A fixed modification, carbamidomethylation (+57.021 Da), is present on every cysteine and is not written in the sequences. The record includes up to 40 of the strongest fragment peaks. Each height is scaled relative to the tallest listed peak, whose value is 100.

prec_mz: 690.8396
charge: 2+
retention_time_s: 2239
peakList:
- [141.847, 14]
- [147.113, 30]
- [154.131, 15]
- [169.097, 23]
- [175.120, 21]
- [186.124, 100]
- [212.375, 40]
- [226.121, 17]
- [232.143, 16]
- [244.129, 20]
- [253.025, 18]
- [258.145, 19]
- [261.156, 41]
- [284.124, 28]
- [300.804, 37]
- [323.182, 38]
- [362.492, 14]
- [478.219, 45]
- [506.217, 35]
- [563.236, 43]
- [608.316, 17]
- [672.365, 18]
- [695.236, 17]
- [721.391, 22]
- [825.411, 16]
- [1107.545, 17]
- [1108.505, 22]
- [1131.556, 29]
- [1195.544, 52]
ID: GKSEEEIM[+15.9949]SINK
Confidence: 99%
Could also be: none found
Monoisotopic mass: 1379.6602 Da; Precursor mass error: +3.2 ppm; Intensity explained: 43%; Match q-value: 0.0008; Precursor neutral mass: 1379.665 Da; Residues the ladder does not order: G1-K2, M8-I10
Interpreted peaks: 147.113 (y1+), 261.156 (y2+), 608.316 (y5+), 721.391 (y6+), 1108.505 (y9+), 1195.544 (y10+), 186.124 (b2+), 244.129 (y2-NH3+), 1131.556 (y10-CH4SO+), 169.097 (b2-NH3+)

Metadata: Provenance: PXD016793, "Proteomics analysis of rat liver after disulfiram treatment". Biological source: Rattus norvegicus. Experimental condition: strain: Sprague-Dawley; material: liver; treatment: disulfiram; dose: 100 mg/kg body weight; medium: standard diet; time: 12 weeks. Digestion protease: trypsin. Instrument = Q Exactive; fragmentation = HCD.